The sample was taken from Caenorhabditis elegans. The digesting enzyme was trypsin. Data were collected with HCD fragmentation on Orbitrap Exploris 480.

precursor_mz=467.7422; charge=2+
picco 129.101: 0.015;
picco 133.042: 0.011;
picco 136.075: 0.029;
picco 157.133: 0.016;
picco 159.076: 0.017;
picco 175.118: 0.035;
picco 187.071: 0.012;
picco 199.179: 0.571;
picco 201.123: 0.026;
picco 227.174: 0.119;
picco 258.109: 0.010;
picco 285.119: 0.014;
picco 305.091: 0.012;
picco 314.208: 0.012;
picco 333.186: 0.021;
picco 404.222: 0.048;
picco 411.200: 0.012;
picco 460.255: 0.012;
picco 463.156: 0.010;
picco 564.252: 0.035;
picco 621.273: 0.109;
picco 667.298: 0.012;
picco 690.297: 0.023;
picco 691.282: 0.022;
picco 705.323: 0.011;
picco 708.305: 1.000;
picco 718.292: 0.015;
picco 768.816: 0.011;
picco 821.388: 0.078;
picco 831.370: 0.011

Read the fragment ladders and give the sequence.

A precursor at m/z 467.7422 with charge 2+ means a neutral mass of 933.470 Da.

y-ion ladder, read starting at the C-terminus, from H2O plus a proton (19.018):
y1 175.118: +156.100 = R
y3 333.186: +158.068 = a gap that may be A + S, or G + T (this step gives no order)
y4 404.222: +71.036 = A
y5 564.252: +160.030 = C(+57.02)
y6 621.273: +57.021 = G
y7 708.305: +87.032 = S
y8 821.388: +113.083 = L/I
Difference between MH+ and the last y ion: 113.09 = L/I

b series, N-terminal residue first, counted from a proton (1.007):
b2 227.174: +226.167 = a mass that would fit L/I + L/I
b3 314.208: +87.034 = S

So far the sequence reads LLSGC[Carbamidomethyl]A<158.068>R, with masses in place of the unread parts. I and L are not distinguished.

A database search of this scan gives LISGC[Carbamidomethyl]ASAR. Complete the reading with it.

Gap 158.068 -> SA (158.069)
Whole peptide: calculated 933.470 Da, measured 933.470.

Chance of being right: 99%
Assigned peaks: 133.042 (immonium C(cam)), 159.076 (int(AS)), 175.118 (y1+), 199.179 (a2+), 201.123 (int(IS)), 227.174 (b2+), 305.091 (int(SGC[Carbamidomethyl])), 314.208 (b3+), 333.186 (y3+), 404.222 (y4+), 411.200 (y8++), 564.252 (y5+), 621.273 (y6+), 690.297 (y7-H2O+), 691.282 (y7-NH3+), 708.305 (y7+), 821.388 (y8+)